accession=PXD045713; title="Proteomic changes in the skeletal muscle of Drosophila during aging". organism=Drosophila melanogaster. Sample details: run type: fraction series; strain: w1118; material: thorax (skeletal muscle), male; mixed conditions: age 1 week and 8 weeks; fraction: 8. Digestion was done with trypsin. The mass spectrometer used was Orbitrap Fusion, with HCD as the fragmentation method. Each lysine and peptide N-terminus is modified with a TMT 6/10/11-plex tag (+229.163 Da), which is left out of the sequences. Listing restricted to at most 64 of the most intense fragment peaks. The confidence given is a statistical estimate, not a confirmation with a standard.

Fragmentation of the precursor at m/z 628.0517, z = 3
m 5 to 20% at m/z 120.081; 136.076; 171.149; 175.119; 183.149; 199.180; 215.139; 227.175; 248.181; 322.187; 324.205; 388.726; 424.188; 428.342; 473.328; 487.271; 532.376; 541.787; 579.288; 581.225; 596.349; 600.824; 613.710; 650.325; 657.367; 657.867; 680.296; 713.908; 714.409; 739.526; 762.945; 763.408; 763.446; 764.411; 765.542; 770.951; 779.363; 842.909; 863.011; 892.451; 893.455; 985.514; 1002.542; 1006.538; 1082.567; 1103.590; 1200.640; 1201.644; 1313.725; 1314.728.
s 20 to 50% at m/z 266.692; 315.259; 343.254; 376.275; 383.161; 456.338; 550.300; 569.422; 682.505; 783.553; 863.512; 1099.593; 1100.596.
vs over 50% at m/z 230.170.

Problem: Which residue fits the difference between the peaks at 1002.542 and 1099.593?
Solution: For a gap of 97.051, the match is proline (P), with residue mass 97.053.

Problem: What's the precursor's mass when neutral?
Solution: It is 1881.133 Da, since (m/z − 1.00728) × 3 gives that value.

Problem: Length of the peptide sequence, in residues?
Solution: Residues: 12.

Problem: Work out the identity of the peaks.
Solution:
376.275,y1
532.376,y2
266.692,y2^2
324.205,y3^2
388.726,y4^2
1002.542,y6
1099.593,y7
550.300,y7^2
1200.640,y8
600.824,y8^2
1313.725,y9
657.367,y9^2
713.908,y10^2
343.254,b1
456.338,b2
569.422,b3
682.505,b4
783.553,b5
985.514,y6-17
1082.567,y7-17
541.787,y7-17^2
765.542,b5-18
315.259,a1
428.342,a2
199.180,internal II-28
215.139,internal LT
227.175,internal II
230.170,intact tag
1100.596,y7 13C
1201.644,y8 13C
1314.728,y9 13C

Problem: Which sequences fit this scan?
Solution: LIILTPPEEDRK, probability 99%

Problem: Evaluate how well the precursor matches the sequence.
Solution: Error -0.4 ppm vs. calculated m/z 628.0520.